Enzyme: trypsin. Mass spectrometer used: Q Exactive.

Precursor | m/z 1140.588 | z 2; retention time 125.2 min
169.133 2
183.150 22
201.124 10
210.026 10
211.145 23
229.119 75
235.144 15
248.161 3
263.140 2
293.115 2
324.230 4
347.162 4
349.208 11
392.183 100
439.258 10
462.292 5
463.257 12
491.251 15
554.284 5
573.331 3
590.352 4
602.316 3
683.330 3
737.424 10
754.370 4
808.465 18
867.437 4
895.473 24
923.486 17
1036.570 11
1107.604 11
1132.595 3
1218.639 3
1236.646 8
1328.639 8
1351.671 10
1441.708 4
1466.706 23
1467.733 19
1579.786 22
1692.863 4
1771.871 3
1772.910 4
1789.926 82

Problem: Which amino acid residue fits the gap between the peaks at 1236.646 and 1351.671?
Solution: Delta = 115.025; match: aspartate (D) (residue mass 115.027).

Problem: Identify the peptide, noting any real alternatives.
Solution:
#1 VEYVPILDDEALDAFQLTTK, probability 0.99

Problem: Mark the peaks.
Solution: {"183.150": "internal-PI-CO", "201.124": "a2", "211.145": "internal-PI", "229.119": "b2", "235.144": "internal-YV-CO", "248.161": "y2", "263.140": "internal-YV", "293.115": "internal-EY", "324.230": "internal-PIL", "349.208": "y3", "392.183": "b3", "439.258": "internal-PILD", "462.292": "y4", "463.257": "a4", "491.251": "b4", "554.284": "internal-PILDD", "573.331": "y5-NH3", "590.352": "y5", "683.330": "internal-PILDDE", "737.424": "y6", "808.465": "y7", "895.473": "y16++", "923.486": "y8", "1036.570": "y9", "1107.604": "y10", "1218.639": "y11-H2O", "1236.646": "y11", "1351.671": "y12", "1466.706": "y13", "1579.786": "y14", "1692.863": "y15", "1772.910": "y16-NH3", "1789.926": "y16"}

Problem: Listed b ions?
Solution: b2, b3 and b4.

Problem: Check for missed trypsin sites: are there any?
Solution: Missed sites: 0.

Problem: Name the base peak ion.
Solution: The peak at m/z 392.183 is assigned to b3, which represents the first 3 residues (VEY), charge 1+.

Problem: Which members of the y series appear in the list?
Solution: y2, y3, y4, y5, y6, y7, y8, y9, y10, y11, y12, y13, y14, y15 and y16.